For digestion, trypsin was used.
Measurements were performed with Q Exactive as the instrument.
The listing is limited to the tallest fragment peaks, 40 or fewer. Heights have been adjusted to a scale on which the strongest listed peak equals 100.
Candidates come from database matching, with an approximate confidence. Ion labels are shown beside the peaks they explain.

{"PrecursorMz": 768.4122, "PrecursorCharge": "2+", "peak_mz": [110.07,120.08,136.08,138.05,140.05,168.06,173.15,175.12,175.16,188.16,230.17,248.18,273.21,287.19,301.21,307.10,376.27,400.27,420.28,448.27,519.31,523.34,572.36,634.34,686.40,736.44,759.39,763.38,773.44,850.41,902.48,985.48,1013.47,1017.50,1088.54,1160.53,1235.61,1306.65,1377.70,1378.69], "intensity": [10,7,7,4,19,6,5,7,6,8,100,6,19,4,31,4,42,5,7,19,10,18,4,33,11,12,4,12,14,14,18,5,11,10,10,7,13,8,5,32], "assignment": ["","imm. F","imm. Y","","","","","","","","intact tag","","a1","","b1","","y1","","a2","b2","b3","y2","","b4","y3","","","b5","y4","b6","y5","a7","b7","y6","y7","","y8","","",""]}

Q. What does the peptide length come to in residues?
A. A total of 9 residues.

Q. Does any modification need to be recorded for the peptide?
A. Yes, record a TMT 6/10/11-plex tag on the N-terminus and a TMT 6/10/11-plex tag on K9.

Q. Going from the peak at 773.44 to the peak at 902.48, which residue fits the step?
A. Peak-to-peak difference 129.04; matches glutamate (E), residue mass 129.04.

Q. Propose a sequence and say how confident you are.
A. [TMT6plex]-AFADESYFK[TMT6plex]
Match probability: 99%
Next best: none

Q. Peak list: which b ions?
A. b1, b2, b3, b4, b5, b6 and b7.

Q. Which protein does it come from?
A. Large ribosomal subunit protein eL6 (NEMVEDRAFT_v1g236919, A7S4S4), residues 168 to 176.

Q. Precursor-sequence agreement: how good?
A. +1.6 ppm, based on a calculated m/z of 768.4109.